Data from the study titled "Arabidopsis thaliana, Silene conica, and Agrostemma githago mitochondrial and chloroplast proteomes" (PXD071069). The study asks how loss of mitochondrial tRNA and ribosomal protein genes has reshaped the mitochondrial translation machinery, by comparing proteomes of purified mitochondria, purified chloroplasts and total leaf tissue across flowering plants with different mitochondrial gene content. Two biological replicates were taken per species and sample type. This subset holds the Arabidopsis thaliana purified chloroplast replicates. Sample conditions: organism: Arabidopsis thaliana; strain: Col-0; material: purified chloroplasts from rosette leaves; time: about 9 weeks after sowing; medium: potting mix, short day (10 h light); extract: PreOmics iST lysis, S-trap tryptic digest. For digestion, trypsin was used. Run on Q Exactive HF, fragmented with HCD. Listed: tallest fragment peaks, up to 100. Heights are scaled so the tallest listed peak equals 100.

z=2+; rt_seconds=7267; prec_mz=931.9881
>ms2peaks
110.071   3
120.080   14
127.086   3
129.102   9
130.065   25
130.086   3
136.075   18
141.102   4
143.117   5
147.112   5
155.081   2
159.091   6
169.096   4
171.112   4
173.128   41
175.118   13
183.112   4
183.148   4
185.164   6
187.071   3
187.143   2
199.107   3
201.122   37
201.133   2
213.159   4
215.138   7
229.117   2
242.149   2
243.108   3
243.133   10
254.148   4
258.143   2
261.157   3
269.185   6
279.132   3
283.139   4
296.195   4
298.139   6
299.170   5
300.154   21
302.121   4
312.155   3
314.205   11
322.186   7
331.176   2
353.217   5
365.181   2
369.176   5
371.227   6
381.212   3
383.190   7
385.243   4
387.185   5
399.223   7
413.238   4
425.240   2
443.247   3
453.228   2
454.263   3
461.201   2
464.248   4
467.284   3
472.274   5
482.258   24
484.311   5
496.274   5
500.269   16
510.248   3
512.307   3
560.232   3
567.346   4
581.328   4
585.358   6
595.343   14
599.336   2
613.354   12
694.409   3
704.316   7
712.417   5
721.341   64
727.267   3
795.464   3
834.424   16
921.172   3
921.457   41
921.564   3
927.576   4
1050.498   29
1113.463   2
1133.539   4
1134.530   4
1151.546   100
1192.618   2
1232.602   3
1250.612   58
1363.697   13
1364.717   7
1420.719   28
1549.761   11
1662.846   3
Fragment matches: 175.118 -> y1; 322.186 -> y2; 453.228 -> y3; 510.248 -> y4; 721.341 -> y6; 834.424 -> y7; 921.457 -> y8; 1050.498 -> y9; 1151.546 -> y10; 1250.612 -> y11; 1363.697 -> y12; 1420.719 -> y13; 1549.761 -> y14; 1662.846 -> y15; 201.122 -> b2; 314.205 -> b3; 443.247 -> b4; 500.269 -> b5; 613.354 -> b6; 712.417 -> b7; 704.316 -> y6-NH3; 1133.539 -> y10-H2O; 1134.530 -> y10-NH3; 1232.602 -> y11-H2O; 183.112 -> b2-H2O; 296.195 -> b3-H2O; 425.240 -> b4-H2O; 482.258 -> b5-H2O; 595.343 -> b6-H2O; 694.409 -> b7-H2O; 795.464 -> b8-H2O; 173.128 -> a2; 472.274 -> a5; 585.358 -> a6; 143.117 -> internal GL-CO; 171.112 -> internal GL; 185.164 -> internal VI-CO; 187.071 -> internal EG; 213.159 -> internal VI; 215.138 -> internal IE-CO; 243.133 -> internal IE; 300.154 -> internal IEG; 371.227 -> internal GLVT; 399.223 -> internal VIEG; 413.238 -> internal IEGL; 120.080 -> imm. F
Rank 1: TVIEGLVTESLPNGMFR - 0.99
Elemental formula: C82H135N21O26S | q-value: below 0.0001 | Observed mass: 1861.962 Da | Order taken from the database: T1-V2, P12-N13